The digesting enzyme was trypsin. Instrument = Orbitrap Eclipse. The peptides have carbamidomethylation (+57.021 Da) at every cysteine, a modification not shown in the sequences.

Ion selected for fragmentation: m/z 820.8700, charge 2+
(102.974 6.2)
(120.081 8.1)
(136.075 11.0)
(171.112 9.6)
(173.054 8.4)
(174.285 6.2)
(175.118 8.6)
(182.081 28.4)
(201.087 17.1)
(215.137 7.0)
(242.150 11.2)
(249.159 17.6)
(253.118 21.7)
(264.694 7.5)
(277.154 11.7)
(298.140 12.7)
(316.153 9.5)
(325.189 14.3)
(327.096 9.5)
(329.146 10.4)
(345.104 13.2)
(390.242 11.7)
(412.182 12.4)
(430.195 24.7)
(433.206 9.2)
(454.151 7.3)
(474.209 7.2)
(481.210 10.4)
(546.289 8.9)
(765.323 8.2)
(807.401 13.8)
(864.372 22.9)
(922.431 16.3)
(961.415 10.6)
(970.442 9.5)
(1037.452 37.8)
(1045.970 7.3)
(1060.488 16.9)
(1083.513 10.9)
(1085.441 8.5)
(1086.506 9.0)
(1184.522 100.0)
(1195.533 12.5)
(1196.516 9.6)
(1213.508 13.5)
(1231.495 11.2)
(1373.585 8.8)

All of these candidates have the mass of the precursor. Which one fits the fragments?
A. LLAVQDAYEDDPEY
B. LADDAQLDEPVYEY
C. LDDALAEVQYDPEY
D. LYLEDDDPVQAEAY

D

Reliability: confident
Interpreted peaks: 136.075 -> imm(Y); 182.081 -> y1; 249.159 -> a2; 253.118 -> y2; 277.154 -> b2; 325.189 -> int. PVQ; 329.146 -> int. QAE; 390.242 -> b3; 864.372 -> b7; 961.415 -> b8; 1060.488 -> b9